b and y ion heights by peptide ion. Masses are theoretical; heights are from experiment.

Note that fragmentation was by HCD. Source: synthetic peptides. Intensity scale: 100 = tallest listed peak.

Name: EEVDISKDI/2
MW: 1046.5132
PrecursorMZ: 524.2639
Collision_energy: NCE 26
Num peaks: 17
132.102 15 y1
247.129 17 y2
259.092 53 b2
345.687 2 y6²⁺
358.161 5 b3
375.224 20 y3
395.221 18 y7²⁺
458.717 2 b8²⁺
459.743 2 y8²⁺
462.256 100 y4
473.188 6 b4
575.340 44 y5
586.272 3 b5
690.367 100 y6
789.435 58 y7
916.426 10 b8
918.478 3 y8

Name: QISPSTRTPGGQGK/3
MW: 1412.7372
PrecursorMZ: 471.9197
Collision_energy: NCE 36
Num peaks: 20
147.113 23 y1
204.134 44 y2
242.150 6 b2
272.148 7 y6²⁺
332.193 3 y3
389.214 7 y4
400.722 1 y8²⁺
446.236 13 y5
451.246 15 y9²⁺
494.762 71 y10²⁺
541.783 4 b11²⁺
543.289 100 y6
586.805 55 y12²⁺
634.323 3 b13²⁺
643.347 3 y13²⁺
644.336 8 y7
800.437 3 y8
901.485 6 y9
988.517 15 y10
1085.570 2 y11

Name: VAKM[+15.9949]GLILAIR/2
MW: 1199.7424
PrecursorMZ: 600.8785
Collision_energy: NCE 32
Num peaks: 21
171.113 10 b2
175.119 33 y1
288.203 5 y2
299.208 18 b3
359.240 14 y3
365.220 1 b7²⁺
446.243 13 b4
451.778 2 y8²⁺
472.324 20 y4
503.265 2 b5
515.826 100 y9²⁺
551.344 50 y10²⁺
585.408 28 y5
616.349 6 b6
698.492 11 y6
729.433 4 b7
755.514 85 y7
842.517 2 b8
902.549 60 y8
913.554 3 b9
1030.644 8 y9

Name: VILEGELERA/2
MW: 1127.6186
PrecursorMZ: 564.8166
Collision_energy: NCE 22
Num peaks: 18
213.160 63 b2
246.156 4 y2
326.244 18 b3
375.199 5 y3
455.286 15 b4
458.740 43 y8²⁺
488.283 7 y4
512.308 2 b5
515.282 6 y9²⁺
520.293 11 b9²⁺
617.325 5 y5
641.350 3 b6
674.347 43 y6
754.435 2 b7
803.389 41 y7
883.477 2 b8
916.473 100 y8
1029.557 4 y9

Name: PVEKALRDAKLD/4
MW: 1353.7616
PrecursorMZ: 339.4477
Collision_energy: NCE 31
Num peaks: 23
134.045 88 y1
197.128 100 b2
247.129 63 y2
263.155 11 b5²⁺
303.843 5 b8³⁺
326.171 50 b3
359.198 14 y6²⁺
370.221 17 b10³⁺
375.224 14 y3
415.740 78 y7²⁺
419.910 25 y11³⁺
446.261 14 y4
451.259 89 y8²⁺
455.261 17 b8²⁺
490.780 11 b9²⁺
515.306 64 y9²⁺
525.303 5 b5
554.827 9 b10²⁺
561.288 7 y5
579.828 47 y10²⁺
717.389 5 y6
830.473 7 y7
901.510 22 y8

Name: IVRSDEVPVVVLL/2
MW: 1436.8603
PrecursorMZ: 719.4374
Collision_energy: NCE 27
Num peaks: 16
132.102 4 y1
213.160 9 b2
245.186 25 y2
344.254 5 y3
443.323 1 y4
448.745 20 b8²⁺
498.280 38 b9²⁺
547.814 100 b10²⁺
597.348 43 b11²⁺
639.444 5 y6
653.890 2 b12²⁺
700.362 3 b6
799.431 29 b7
995.552 40 b9
1094.620 55 b10
1193.689 40 b11

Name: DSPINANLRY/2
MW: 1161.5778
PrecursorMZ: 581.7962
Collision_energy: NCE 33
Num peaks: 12
182.081 2 y1
203.066 3 b2
300.119 3 b3
338.182 5 y2
413.203 2 b4
451.266 4 y3
480.767 38 y8²⁺
565.309 13 y4
636.346 22 y5
750.389 100 y6
863.473 29 y7
960.526 21 y8